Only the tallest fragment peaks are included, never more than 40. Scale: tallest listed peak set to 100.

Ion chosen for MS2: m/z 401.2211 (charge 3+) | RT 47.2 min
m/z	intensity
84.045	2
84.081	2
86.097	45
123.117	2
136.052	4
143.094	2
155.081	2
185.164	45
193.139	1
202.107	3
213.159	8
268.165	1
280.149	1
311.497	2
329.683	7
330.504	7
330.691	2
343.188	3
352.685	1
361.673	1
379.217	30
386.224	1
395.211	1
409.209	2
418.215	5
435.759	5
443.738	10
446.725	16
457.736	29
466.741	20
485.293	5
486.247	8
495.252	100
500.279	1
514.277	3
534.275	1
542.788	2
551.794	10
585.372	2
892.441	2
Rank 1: VLPGIAPLVVEG with a calcium ion in place of two protons (+37.947 Da) (unlocalised)
Assignment confidence: very weak
Alternatives: none
Measured neutral mass: 1200.641 Da
Labelled peaks: 86.097 = Imm-L/I | 185.164 = a_2 | 213.159 = b_2 | 268.165 = internal LPG | 330.504 = y_10 3+ | 395.211 = precursor-H2O 3+ | 892.441 = y_9

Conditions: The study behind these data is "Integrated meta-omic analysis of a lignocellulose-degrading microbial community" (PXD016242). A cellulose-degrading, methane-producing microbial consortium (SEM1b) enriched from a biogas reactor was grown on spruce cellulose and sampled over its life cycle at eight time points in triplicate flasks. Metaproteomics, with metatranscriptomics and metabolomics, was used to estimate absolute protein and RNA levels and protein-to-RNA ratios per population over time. Experimental condition: organism: SEM1b microbial consortium (Ruminiclostridium thermocellum, Coprothermobacter proteolyticus, Methanothermobacter thermautotrophicus and others); material: cells from culture; medium: spruce cellulose medium; time: 18 h. Digestion enzyme: trypsin. Fragmentation was carried out by HCD, with Q Exactive as the instrument.